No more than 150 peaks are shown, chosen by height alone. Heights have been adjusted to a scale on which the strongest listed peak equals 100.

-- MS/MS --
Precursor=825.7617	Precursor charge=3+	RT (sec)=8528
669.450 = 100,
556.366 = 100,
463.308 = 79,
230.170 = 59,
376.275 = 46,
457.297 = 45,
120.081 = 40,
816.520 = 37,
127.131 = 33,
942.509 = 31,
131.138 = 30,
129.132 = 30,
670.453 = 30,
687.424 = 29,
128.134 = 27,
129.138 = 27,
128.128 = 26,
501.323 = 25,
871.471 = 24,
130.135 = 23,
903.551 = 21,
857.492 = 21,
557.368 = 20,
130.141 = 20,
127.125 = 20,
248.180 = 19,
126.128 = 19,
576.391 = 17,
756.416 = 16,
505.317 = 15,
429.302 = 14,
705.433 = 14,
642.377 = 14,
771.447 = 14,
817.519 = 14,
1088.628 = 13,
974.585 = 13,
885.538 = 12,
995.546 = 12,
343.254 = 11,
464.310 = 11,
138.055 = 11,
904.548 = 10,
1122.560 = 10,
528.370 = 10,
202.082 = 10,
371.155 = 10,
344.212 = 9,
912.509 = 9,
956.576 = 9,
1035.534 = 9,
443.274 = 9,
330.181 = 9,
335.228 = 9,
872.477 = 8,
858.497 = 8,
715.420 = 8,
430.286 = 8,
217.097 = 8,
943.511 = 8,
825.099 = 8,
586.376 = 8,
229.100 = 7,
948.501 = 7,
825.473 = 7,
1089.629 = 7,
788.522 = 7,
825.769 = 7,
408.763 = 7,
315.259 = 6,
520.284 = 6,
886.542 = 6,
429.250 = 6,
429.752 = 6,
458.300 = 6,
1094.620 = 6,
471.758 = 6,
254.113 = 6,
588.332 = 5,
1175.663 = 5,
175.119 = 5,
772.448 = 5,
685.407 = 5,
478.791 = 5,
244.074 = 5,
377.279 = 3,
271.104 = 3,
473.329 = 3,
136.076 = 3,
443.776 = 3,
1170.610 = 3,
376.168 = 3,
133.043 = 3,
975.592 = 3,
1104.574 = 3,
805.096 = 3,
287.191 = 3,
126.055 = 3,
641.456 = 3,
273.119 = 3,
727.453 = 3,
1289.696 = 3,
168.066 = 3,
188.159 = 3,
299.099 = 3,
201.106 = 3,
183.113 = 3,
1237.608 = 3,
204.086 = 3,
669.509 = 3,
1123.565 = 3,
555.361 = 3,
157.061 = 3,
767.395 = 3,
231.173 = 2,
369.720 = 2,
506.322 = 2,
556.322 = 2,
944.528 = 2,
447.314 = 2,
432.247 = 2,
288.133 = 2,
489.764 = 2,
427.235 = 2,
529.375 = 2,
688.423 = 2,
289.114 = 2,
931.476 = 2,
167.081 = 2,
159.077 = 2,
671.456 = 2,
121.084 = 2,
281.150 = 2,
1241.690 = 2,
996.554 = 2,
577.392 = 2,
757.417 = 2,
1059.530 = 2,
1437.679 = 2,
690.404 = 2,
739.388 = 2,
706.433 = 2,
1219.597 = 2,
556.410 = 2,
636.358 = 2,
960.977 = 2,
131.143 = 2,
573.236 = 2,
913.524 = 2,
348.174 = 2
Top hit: [TMT6plex]-GGLVLFSANSNSSC[Carbamidomethyl]M[Oxidation]ELSK[TMT6plex]
Confidence: very strong
Calculated monoisotopic mass: 2474.2551 Da | Precursor mass error: +3.3 ppm | Explained intensity: 68% | Protein: Phosphoribosyl pyrophosphate synthase-associated protein 2 (PRPSAP2, O60256) | Taxon: Homo sapiens | Precursor neutral mass: 2474.263 Da | Order not fixed by the main ion series: S12-M15
Marked peaks:
mz,ion
376.275,y1
463.308,y2
576.391,y3
705.433,y4
287.191,b1
344.212,b2
457.297,b3
556.366,b4
669.450,b5
816.520,b6
903.551,b7
974.585,b8
1088.628,b9
1175.663,b10
1289.696,b11
687.424,y4-H2O
948.501,y6-CH4SO
1035.534,y7-CH4SO
1122.560,y8-CH4SO
1437.679,y11-CH4SO
885.538,b7-H2O
956.576,b8-H2O
429.302,a3
528.370,a4
641.456,a5
788.522,a6
159.077,int(SA)
202.082,int(NS)
271.104,int(SNS-H2O)
273.119,int(SAN)
289.114,int(SNS)
120.081,imm(F)
133.043,imm(C(cam))
230.170,intact tag
126.128,reporter
127.125,reporter
127.131,reporter
128.128,reporter
128.134,reporter
129.132,reporter
129.138,reporter
130.135,reporter
130.141,reporter
131.138,reporter
131.143,reporter
121.084,imm(F) iso1
231.173,intact tag iso1
377.279,y1 iso1
458.300,b3 iso1
464.310,y2 iso1
529.375,a4 iso1
557.368,b4 iso1
577.392,y3 iso1
670.453,b5 iso1
671.456,b5 iso2
688.423,y4-H2O iso1
706.433,y4 iso1
817.519,b6 iso1
886.542,b7-H2O iso1
904.548,b7 iso1
975.592,b8 iso1
1089.629,b9 iso1
1123.565,y8-CH4SO iso1

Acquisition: The sample under study is from Homo sapiens. Sample conditions: material: lung tissue; clinical group: never-smoker lung adenocarcinoma without EGFR or ALK alteration; extract: tryptic peptides, high-pH reversed-phase fraction, global proteome; fraction: 21. enzyme=trypsin. The fragmentation method was HCD, and the measurements were made on Q Exactive.